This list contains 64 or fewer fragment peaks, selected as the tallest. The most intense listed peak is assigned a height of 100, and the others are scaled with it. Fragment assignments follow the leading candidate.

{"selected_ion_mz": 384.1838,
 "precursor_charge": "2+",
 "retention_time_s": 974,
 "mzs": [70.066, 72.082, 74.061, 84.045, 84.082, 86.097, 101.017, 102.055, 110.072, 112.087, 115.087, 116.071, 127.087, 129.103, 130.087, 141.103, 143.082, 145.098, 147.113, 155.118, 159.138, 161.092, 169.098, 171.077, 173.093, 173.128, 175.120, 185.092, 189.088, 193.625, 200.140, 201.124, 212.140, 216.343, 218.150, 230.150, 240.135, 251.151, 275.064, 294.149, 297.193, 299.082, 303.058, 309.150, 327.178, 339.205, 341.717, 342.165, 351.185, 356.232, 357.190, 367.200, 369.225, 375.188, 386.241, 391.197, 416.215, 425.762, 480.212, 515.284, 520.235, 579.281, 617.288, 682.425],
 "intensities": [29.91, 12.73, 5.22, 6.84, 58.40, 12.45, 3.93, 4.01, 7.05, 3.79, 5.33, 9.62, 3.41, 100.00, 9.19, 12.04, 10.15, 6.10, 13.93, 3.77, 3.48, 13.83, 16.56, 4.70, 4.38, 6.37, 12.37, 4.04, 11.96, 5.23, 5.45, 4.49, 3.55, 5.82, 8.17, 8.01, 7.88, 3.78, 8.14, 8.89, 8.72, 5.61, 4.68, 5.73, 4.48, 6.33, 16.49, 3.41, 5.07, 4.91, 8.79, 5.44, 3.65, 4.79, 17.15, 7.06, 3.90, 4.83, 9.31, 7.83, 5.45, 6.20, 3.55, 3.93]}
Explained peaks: 72.082: immonium V; 74.061: immonium T; 84.082: immonium K-NH3; 129.103: y1-H2O+; 130.087: y1-NH3+; 147.113: y1+; 161.092: a2+; 171.077: b2-H2O+; 189.088: b2+; 230.150: y2-CH4SO+; 294.149: y2+; 416.215: y4-CH4SO+; 480.212: y4+; 515.284: y5-CH4SO+; 579.281: y5+
Putative peptide: STVADM(+15.99)K
Confidence: 90%
Other possibilities: none close
PTMs: oxidation on M6; Elemental formula: C30H54N8O13S; Calculated monoisotopic mass: 766.3531 Da; Precursor mass error: -0.1 ppm; Matched intensity: 44%; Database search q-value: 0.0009; Protein: Cytosol aminopeptidase domain-containing protein (Esi_0000_0602, D8LBR4); Position in protein: 495-501; Order taken from the database: S1-T2, A4-D5

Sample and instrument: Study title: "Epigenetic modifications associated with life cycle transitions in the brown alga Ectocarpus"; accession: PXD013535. The material is from Ectocarpus siliculosus. Peptides were generated by digestion with trypsin. Tandem mass spectra were obtained on Q Exactive HF-X by means of HCD fragmentation.